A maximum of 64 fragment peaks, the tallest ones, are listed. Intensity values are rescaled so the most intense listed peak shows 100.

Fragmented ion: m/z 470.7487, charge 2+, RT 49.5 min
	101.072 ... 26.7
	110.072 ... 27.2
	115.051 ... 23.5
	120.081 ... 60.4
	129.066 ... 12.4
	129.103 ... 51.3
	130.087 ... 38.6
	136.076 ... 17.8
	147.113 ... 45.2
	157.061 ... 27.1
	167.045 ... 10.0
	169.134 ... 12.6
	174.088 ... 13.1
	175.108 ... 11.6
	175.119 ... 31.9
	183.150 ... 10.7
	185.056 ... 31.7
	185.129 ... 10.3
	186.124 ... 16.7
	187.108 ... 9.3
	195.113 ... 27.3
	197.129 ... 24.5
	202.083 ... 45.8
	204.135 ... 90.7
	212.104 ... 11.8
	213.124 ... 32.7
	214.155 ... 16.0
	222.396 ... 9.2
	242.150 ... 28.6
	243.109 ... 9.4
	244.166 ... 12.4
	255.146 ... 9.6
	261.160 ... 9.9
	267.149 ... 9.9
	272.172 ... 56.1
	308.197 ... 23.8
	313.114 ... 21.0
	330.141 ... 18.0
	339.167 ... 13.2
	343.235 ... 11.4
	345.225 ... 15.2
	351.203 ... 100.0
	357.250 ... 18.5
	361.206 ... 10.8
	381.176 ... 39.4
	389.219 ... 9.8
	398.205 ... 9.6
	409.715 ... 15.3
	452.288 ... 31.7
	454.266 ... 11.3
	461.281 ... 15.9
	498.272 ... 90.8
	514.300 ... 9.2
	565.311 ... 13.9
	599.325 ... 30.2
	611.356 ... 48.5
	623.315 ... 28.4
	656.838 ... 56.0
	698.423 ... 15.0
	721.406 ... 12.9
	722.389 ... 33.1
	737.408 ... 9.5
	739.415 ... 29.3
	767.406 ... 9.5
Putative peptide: SNQLFFGK (secure, 99%)
PTMs: none; Elemental formula: C44H65N11O12; Monoisotopic mass: 939.4814 Da; Mass error: +1.5 ppm; Explained intensity: 52%; Bonds covered: 6 of 7; Measured neutral mass: 939.483 Da
Fragment annotation: 351.203 -> y3, 498.272 -> y4, 204.135 -> y2, 120.081 -> imm F, 129.103 -> y1-H2O, 611.356 -> y5, 202.083 -> b2, 147.113 -> y1, 130.087 -> y1-NH3, 722.389 -> y6-NH3, 185.056 -> b2-NH3, 739.415 -> y6, 242.150 -> int(QL), 101.072 -> imm Q, 313.114 -> b3-NH3, 330.141 -> b3, 186.124 -> y2-H2O, 214.155 -> int(QL-CO), 174.088 -> a2, 261.160 -> int(LF), 389.219 -> int(QLF), 243.109 -> int(NQ), 187.108 -> y2-NH3

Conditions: The sample was prepared from Homo sapiens. The sample: material: kidney tissue; method: LC-MS/MS, Q Exactive HF. The digestion used trypsin. The technique used to fragment the peptides was HCD.